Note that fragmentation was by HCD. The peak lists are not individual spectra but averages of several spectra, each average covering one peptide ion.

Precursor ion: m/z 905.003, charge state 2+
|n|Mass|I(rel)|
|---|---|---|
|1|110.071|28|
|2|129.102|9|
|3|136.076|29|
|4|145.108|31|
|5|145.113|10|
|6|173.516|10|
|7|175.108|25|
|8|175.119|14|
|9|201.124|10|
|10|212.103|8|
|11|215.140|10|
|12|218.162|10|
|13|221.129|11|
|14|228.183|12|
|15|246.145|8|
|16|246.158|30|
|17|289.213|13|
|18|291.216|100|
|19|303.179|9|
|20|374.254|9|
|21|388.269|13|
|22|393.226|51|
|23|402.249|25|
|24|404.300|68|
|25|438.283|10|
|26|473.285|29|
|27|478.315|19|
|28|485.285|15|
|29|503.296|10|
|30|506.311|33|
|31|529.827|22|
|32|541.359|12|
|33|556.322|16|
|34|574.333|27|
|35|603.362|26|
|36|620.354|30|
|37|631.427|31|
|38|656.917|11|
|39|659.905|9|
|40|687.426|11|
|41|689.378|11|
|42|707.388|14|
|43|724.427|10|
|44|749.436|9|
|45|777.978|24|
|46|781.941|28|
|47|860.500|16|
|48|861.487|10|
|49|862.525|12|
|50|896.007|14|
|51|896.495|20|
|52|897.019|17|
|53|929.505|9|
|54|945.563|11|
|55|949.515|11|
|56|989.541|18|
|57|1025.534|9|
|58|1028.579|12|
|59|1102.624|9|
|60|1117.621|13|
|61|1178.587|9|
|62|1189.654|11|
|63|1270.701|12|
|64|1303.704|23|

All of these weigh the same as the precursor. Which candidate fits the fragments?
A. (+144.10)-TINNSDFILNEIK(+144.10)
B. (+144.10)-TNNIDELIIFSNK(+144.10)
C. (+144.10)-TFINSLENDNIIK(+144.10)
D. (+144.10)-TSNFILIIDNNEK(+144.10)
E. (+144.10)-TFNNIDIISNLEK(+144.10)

(+144.10)-TFINSLENDNIIK(+144.10), choice C.

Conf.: high, 99%
Annotated peaks: 145.108 tag ion | 201.124 internal SL | 218.162 a1 | 246.158 b1 | 291.216 y1 | 393.226 b2 | 404.300 y2 | 478.315 a3 | 506.311 b3 | 620.354 b4 | 631.427 y4 | 689.378 b5-H2O | 707.388 b5 | 860.500 y6 | 896.007 parent-H2O²⁺ | 896.495 parent-NH3²⁺ | 949.515 b7 | 989.541 y7 | 1102.624 y8 | 1178.587 b9 | 1189.654 y9 | 1303.704 y10